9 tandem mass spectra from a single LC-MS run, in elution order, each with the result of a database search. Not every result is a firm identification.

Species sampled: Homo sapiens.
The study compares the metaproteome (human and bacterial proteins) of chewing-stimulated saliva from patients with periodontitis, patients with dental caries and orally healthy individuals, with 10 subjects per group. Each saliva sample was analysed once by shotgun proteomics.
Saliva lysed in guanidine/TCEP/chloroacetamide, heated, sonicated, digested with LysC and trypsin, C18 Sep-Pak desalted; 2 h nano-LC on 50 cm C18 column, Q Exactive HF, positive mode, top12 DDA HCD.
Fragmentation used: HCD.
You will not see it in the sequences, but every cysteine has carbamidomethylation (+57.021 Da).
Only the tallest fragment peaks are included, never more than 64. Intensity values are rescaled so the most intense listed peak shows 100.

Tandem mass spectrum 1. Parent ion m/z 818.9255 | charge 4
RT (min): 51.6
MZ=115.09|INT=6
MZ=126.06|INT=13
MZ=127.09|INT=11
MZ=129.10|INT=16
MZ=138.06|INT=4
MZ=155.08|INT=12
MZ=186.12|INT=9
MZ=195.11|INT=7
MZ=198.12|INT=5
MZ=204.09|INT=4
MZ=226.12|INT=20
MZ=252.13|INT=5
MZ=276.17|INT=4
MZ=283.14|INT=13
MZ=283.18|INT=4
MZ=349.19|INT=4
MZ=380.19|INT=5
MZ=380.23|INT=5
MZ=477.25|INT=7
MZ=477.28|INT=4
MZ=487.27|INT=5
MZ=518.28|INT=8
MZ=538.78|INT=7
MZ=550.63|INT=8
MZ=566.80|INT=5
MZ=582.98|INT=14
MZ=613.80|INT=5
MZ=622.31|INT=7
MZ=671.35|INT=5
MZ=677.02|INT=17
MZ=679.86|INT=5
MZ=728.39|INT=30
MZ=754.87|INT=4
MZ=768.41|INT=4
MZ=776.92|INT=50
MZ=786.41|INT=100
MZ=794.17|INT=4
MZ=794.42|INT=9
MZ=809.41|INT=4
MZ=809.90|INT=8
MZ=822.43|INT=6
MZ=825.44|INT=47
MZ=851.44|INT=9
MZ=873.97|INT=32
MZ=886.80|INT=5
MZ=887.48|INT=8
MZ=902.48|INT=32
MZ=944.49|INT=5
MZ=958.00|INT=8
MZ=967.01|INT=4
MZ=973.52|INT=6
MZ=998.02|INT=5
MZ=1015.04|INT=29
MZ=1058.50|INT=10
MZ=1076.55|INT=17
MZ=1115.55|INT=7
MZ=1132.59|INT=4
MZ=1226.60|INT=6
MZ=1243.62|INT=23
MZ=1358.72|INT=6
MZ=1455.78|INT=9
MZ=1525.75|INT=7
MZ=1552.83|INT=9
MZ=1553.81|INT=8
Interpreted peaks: 252.13 (y5^2), 349.19 (y7^2), 794.42 (y8), 851.44 (y9), 1076.55 (y11), 538.78 (y11^2), 1358.72 (y14), 679.86 (y14^2), 1455.78 (y15), 728.39 (y15^2), 1552.83 (y16), 776.92 (y16^2), 518.28 (y16^3), 825.44 (y17^2), 550.63 (y17^3), 873.97 (y18^2), 582.98 (y18^3), 902.48 (y19^2), 1015.04 (y21^2), 677.02 (y21^3), 186.12 (b2), 283.18 (b3), 887.48 (b9), 944.49 (b10), 1115.55 (b12), 1243.62 (b13), 622.31 (b13^2), 1525.75 (b16), 129.10 (y1-H2O), 671.35 (y14-NH3^2), 768.41 (y16-NH3^2), 958.00 (y20-NH3^2), 226.12 (b5-NH3^2), 1226.60 (b13-NH3), 613.80 (b13-NH3^2), 754.87 (b16-NH3^2), 127.09 (int(GP-CO)), 155.08 (int(GP)), 195.11 (int(PP)), 283.14 (int(PQG)), 380.19 (int(PQGP)), 380.23 (int(PPGK)), 477.28 (int(PPPGK))
Candidate: GKPQGPPPQGGNQPQGPPPPPGKPQGPPPQGGNK selected as M+1
Confidence: probable, 90%
Backbone bonds with an ion: 17 of 33

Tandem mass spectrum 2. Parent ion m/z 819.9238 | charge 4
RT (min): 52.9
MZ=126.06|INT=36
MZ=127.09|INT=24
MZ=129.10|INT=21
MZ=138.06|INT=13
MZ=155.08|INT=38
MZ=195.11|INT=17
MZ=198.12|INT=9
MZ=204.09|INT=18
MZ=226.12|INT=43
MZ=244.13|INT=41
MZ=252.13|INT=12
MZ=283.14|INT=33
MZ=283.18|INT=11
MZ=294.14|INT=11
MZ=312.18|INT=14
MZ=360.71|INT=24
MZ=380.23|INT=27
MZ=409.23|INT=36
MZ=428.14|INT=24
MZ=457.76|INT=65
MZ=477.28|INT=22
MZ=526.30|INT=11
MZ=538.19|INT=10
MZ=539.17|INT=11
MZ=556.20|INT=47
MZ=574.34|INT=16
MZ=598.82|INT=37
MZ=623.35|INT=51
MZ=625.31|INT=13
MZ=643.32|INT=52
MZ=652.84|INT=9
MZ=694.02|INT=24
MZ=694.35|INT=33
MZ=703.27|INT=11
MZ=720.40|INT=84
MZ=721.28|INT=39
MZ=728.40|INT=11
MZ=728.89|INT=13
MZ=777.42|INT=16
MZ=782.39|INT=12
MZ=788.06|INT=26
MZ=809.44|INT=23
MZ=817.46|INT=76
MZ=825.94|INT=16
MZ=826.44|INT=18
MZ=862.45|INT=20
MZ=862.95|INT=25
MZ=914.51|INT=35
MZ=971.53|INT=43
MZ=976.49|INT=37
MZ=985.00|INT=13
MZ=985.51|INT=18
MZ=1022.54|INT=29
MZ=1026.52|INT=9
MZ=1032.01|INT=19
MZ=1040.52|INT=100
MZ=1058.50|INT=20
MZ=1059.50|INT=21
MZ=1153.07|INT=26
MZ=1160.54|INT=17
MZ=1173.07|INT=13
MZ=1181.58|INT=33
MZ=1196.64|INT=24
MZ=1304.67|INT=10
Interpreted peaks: 244.13 (y2), 526.30 (y5), 623.35 (y6), 312.18 (y6^2), 720.40 (y7), 360.71 (y7^2), 817.46 (y8), 409.23 (y8^2), 914.51 (y9), 457.76 (y9^2), 971.53 (y10), 1196.64 (y12), 598.82 (y12^2), 643.32 (b6), 1022.54 (b10), 1304.67 (b13), 652.84 (b13^2), 862.45 (b17^2), 976.49 (b20^2), 1040.52 (b21^2), 694.02 (b21^3), 1153.07 (b23^2), 1181.58 (b24^2), 788.06 (b24^3), 226.12 (y2-H2O), 1032.01 (b21-NH3^2), 1173.07 (b24-NH3^2), 127.09 (int(PG-CO)), 155.08 (int(PG)), 195.11 (int(PP)), 252.13 (int(PPG)), 283.14 (int(PQG)), 283.18 (int(PGK)), 380.23 (int(PPGK)), 477.28 (int(PPGKP)), 574.34 (int(PPPPGK)), 694.35 (b21^3 isotope), 862.95 (b17^2 isotope)
Candidate: SRSPQSPPGKPQGPPPQGGNQPQGPPPPPGKPQ selected as M+1
Confidence: probable, 90%
Backbone bonds with an ion: 13 of 32

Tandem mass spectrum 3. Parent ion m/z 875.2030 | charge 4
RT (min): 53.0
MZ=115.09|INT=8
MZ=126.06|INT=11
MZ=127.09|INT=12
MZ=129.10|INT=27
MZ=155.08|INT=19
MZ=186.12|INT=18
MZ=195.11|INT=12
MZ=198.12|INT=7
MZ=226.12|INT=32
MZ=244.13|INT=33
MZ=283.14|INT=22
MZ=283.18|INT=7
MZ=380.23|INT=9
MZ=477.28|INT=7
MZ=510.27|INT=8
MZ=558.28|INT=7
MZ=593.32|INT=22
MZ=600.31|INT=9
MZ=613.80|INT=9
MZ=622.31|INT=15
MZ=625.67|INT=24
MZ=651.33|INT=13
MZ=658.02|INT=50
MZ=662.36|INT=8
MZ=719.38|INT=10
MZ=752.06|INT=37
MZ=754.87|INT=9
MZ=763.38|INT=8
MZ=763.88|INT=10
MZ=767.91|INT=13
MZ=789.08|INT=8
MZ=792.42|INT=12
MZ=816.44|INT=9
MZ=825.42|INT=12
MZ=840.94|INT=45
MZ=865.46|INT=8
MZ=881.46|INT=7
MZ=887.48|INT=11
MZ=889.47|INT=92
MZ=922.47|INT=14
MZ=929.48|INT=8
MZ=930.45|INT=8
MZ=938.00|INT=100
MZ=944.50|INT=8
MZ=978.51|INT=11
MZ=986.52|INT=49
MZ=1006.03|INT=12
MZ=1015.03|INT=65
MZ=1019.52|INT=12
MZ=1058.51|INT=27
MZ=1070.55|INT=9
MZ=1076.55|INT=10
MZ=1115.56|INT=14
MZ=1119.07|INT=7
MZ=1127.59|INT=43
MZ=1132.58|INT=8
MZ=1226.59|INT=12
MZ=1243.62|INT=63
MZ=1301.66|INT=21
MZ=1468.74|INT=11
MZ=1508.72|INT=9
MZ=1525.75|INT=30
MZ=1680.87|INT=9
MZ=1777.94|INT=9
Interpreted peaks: 1076.55 (y11), 1301.66 (y13), 651.33 (y13^2), 1127.59 (y23^2), 752.06 (y23^3), 283.14 (b3), 1115.56 (b12), 558.28 (b12^2), 1243.62 (b13), 622.31 (b13^2), 1006.03 (b21^2), 129.10 (y1-H2O), 1070.55 (y22-NH3^2), 1119.07 (y23-NH3^2), 1226.59 (b13-NH3), 613.80 (b13-NH3^2), 1525.75 (b32-H2O^2), 283.18 (int(PKG)), 380.23 (int(PKGP)), 477.28 (int(PKGPP))
Candidate: GQPKNGGQPPPGQPKGPPPPPGQPQNGGQPPPGQPK selected as M+1
Confidence: probable, 90%
Backbone bonds with an ion: 6 of 35

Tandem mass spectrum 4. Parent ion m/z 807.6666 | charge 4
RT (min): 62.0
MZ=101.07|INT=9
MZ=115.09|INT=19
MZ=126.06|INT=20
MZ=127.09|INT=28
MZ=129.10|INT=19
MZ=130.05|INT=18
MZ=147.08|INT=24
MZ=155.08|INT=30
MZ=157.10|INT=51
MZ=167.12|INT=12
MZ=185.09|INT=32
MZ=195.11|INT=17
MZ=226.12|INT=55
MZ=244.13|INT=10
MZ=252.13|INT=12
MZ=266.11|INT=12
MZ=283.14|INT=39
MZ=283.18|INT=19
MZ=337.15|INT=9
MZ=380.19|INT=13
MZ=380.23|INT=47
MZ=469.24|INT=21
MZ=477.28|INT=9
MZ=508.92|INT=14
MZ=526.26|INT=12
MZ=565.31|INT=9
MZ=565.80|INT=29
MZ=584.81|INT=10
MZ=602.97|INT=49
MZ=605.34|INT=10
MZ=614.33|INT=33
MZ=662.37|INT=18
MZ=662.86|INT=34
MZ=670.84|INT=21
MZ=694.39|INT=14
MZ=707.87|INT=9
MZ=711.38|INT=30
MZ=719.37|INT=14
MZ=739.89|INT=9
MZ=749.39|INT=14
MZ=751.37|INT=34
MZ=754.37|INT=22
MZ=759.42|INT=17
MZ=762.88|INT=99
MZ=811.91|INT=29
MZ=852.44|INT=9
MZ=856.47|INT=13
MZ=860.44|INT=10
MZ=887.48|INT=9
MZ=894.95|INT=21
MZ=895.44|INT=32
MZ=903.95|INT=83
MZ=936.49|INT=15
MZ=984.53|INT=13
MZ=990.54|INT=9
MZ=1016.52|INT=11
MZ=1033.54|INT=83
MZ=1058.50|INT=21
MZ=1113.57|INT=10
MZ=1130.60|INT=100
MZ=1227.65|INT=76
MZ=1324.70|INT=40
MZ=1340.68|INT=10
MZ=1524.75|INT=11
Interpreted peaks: 147.08 (y1), 469.24 (y4), 526.26 (y5), 751.37 (y7), 936.49 (y9), 1033.54 (y10), 1130.60 (y11), 565.80 (y11^2), 1227.65 (y12), 614.33 (y12^2), 1324.70 (y13), 662.86 (y13^2), 711.38 (y14^2), 739.89 (y15^2), 852.44 (y17^2), 185.09 (b2), 749.39 (b8), 584.81 (b12^2), 1524.75 (b16), 762.88 (b16^2), 903.95 (b19^2), 130.05 (y1-NH3), 1016.52 (y10-NH3), 1113.57 (y11-NH3), 754.37 (b16-NH3^2), 894.95 (b19-H2O^2), 895.44 (b19-NH3^2), 157.10 (a2), 127.09 (int(PG-CO)), 155.08 (int(PG)), 167.12 (int(PP-CO)), 195.11 (int(PP)), 226.12 (int(PQ)), 252.13 (int(PPG)), 283.14 (int(PQG)), 283.18 (int(PGK)), 380.19 (int(PQGP)), 380.23 (int(PPGK)), 477.28 (int(PPGKP)), 565.31 (int(PGKPQG)), 605.34 (int(PPGKPQ)), 101.07 (Q immonium)
Candidate: SPPGKPQGPPPQGGNQPQGPPPPPGKPQGPPQQ
Confidence: probable, 90%
Precursor mass error: +3.1 ppm; Backbone bonds with an ion: 15 of 32

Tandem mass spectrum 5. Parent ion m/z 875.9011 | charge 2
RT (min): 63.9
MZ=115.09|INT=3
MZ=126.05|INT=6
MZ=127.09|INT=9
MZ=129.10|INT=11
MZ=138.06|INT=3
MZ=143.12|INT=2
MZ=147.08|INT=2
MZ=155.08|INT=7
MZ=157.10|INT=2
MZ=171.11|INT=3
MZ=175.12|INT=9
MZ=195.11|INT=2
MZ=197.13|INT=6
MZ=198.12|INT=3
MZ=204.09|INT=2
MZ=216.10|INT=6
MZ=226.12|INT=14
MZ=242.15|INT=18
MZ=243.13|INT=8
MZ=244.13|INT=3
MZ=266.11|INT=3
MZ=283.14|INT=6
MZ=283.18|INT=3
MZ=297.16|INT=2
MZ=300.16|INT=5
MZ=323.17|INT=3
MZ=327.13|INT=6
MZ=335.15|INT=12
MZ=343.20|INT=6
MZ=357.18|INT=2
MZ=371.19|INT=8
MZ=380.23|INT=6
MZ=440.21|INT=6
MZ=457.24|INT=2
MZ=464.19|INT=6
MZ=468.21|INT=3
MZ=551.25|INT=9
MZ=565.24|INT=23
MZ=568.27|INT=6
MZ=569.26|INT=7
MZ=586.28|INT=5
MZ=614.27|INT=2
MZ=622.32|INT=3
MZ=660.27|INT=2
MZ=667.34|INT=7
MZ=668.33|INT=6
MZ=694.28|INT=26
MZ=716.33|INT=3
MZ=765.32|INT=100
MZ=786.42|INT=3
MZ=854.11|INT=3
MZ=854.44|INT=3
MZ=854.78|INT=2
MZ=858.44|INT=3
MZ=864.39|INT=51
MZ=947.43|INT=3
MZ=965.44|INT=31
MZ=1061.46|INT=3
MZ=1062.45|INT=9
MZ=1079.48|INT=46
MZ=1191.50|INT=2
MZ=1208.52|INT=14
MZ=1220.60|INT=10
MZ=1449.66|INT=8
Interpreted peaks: 175.12 (y1), 335.15 (y2), 464.19 (y3), 565.24 (y4), 694.28 (y5), 765.32 (y6), 864.39 (y7), 965.44 (y8), 1079.48 (y9), 1208.52 (y10), 1449.66 (y13), 947.43 (y8-H2O), 1062.45 (y9-NH3), 1191.50 (y10-NH3), 716.33 (y13-H2O^2), 143.12 (int(GL-CO)), 171.11 (int(GL)), 216.10 (int(NT)), 242.15 (int(AGL)), 243.13 (int(LE)), 300.16 (int(GLE)), 357.18 (int(LEN)), 371.19 (int(AGLE))
Candidate: [Acetyl]-MKAGLENTVAETECR
Confidence: probable, 90%
Precursor mass error: -8.5 ppm; Backbone bonds with an ion: 11 of 14

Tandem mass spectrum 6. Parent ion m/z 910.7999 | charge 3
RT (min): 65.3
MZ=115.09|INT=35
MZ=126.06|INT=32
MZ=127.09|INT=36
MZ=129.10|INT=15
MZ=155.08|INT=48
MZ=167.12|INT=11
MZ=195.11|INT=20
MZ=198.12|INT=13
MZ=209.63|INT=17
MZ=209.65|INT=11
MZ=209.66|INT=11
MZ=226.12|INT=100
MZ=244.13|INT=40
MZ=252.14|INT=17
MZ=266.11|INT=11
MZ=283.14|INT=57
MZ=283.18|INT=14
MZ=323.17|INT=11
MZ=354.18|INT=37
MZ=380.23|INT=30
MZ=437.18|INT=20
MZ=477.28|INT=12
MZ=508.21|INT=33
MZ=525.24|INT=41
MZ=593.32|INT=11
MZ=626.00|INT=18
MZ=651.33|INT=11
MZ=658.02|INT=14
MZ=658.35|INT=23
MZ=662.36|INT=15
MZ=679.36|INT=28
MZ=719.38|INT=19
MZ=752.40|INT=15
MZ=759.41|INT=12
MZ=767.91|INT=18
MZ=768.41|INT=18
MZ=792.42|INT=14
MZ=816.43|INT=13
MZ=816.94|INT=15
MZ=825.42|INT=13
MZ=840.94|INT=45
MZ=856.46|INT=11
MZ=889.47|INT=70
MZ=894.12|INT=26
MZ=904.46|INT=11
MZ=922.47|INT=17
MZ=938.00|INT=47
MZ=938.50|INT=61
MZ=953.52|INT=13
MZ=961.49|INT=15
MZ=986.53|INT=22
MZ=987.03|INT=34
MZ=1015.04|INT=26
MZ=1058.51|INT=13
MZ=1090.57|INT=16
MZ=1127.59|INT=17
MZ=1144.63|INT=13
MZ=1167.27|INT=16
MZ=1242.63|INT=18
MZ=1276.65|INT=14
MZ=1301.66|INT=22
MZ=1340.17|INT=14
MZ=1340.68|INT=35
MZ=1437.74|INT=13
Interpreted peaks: 1301.66 (y13), 651.33 (y13^2), 1127.59 (y23^2), 195.11 (b2), 759.41 (b8), 856.46 (b9), 953.52 (b10), 129.10 (y1-H2O), 904.46 (b19-H2O^2), 167.12 (a2)
Candidate: PPPGQPKGPPPPPGQPQNGGQPPPGQPK
Confidence: possible, 60%

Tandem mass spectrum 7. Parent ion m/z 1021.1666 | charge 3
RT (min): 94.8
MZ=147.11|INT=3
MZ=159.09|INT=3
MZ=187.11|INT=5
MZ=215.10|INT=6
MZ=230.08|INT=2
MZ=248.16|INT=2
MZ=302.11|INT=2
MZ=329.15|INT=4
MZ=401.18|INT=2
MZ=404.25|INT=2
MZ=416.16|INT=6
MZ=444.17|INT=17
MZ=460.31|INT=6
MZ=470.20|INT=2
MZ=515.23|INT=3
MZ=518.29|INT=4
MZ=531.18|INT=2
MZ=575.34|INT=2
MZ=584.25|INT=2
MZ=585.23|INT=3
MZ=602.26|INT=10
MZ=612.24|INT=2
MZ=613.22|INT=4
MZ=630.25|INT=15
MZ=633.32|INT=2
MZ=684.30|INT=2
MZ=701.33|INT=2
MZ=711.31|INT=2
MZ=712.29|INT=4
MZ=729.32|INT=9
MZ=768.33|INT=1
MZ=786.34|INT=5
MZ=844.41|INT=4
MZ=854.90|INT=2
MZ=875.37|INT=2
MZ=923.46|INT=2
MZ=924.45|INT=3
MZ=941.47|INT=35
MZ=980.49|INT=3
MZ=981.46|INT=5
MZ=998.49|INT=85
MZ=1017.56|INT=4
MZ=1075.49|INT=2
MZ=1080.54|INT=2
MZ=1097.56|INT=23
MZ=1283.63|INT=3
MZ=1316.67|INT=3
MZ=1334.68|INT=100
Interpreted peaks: 147.11 (y1), 248.16 (y2), 404.25 (y4), 518.29 (y5), 633.32 (y6), 844.41 (y8), 941.47 (y9), 998.49 (y10), 1097.56 (y11), 1283.63 (y12), 1334.68 (b10), 923.46 (y9-H2O), 924.45 (y9-NH3), 980.49 (y10-H2O), 981.46 (y10-NH3), 1080.54 (y11-NH3), 854.90 (y16-H2O^2), 1316.67 (b10-H2O), 187.11 (int(DV-CO)), 215.10 (int(DV)), 230.08 (int(ND)), 302.11 (int(DW)), 329.15 (int(DVN)), 401.18 (int(DWV)), 416.16 (int(NDW)), 444.17 (int(DVND)), 515.23 (int(VNDW)), 159.09 (W immonium)
Candidate: RWPRYFENGKDVNDWVGPPNDNGVTK selected as M+1
Confidence: probable, 90%
Backbone bonds with an ion: 11 of 25

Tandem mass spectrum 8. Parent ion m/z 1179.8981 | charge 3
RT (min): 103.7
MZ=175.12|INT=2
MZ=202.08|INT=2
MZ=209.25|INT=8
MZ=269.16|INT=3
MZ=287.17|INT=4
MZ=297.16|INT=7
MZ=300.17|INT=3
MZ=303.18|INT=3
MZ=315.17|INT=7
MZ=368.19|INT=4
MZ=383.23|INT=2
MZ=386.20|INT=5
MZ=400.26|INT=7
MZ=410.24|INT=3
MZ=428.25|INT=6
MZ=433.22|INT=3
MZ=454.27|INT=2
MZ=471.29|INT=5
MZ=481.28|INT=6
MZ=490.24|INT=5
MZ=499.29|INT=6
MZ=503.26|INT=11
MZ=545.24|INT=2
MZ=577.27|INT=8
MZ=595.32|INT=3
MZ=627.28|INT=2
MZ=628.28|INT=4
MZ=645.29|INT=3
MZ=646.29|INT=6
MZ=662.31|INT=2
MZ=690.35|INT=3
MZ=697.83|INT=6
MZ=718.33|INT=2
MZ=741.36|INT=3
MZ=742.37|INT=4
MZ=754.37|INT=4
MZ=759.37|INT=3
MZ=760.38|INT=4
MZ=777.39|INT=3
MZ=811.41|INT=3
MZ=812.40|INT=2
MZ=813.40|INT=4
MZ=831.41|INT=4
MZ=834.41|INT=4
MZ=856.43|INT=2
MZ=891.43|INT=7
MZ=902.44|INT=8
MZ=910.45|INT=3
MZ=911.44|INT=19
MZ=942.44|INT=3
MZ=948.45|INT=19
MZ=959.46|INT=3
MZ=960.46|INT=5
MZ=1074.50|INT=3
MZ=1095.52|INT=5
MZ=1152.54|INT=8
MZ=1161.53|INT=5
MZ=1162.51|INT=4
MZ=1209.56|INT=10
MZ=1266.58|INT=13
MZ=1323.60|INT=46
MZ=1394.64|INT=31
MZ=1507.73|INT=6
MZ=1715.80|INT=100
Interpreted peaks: 175.12 (y1), 433.22 (y5), 490.24 (y6), 577.27 (y7), 690.35 (y8), 777.39 (y9), 834.41 (y10), 891.43 (y11), 948.45 (y12), 1095.52 (y13), 1152.54 (y14), 1209.56 (y15), 1266.58 (y16), 1323.60 (y17), 662.31 (y17^2), 1394.64 (y18), 697.83 (y18^2), 1507.73 (y19), 754.37 (y19^2), 911.44 (y23^2), 959.46 (b20^2), 759.37 (y9-H2O), 902.44 (y23-H2O^2), 202.08 (int(GGS)), 315.17 (int(GGSL))
Candidate: TTFLQTSSSTFGGGSTRGGSLLAGGGGFGGGSLSGGGGSR
Confidence: probable, 90%
Precursor mass error: -4.4 ppm; Backbone bonds with an ion: 18 of 39

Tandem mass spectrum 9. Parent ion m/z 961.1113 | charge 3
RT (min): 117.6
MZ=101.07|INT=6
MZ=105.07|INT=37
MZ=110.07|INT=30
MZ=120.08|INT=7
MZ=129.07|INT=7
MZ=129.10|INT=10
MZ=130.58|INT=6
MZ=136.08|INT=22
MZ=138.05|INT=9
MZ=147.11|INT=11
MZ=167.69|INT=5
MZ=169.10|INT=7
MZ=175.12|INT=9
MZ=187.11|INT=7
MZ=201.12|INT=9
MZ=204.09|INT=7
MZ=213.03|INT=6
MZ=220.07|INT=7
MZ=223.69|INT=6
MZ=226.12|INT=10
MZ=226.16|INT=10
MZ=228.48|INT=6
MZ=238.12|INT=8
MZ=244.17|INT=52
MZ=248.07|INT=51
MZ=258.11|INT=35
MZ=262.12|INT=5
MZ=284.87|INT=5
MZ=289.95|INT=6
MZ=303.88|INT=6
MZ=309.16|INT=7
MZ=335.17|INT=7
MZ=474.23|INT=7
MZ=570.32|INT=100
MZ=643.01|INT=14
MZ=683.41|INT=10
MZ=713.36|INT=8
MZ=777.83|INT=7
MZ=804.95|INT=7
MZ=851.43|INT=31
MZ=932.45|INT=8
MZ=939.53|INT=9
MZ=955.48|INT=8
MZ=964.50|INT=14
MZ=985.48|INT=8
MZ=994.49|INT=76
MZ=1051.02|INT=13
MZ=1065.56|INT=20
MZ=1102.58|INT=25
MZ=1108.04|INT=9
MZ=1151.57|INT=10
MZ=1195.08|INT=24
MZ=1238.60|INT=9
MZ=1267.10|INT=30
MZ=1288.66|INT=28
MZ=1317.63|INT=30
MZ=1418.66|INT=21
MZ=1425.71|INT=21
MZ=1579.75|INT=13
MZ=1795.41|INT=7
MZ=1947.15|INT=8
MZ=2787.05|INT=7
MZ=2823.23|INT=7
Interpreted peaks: 147.11 (y1), 244.17 (y2), 570.32 (y6), 683.41 (y7), 939.53 (y9), 1102.58 (y10), 1288.66 (y11), 1425.71 (y12), 713.36 (y12^2), 994.49 (y18^2), 1051.02 (y19^2), 1108.04 (y20^2), 1151.57 (y21^2), 1195.08 (y22^2), 1238.60 (y23^2), 1267.10 (y24^2), 1317.63 (y25^2), 248.07 (b2), 129.10 (y1-H2O), 226.16 (y2-H2O), 985.48 (y18-H2O^2), 220.07 (a2), 129.07 (int(GA)), 169.10 (int(AP)), 101.07 (Q immonium), 110.07 (H immonium), 136.08 (Y immonium)
Candidate: SCTGSSSNIGAGYDVHWYQQLPGTAPK
Confidence: confident, 99%
Precursor mass error: -0.6 ppm; Backbone bonds with an ion: 16 of 26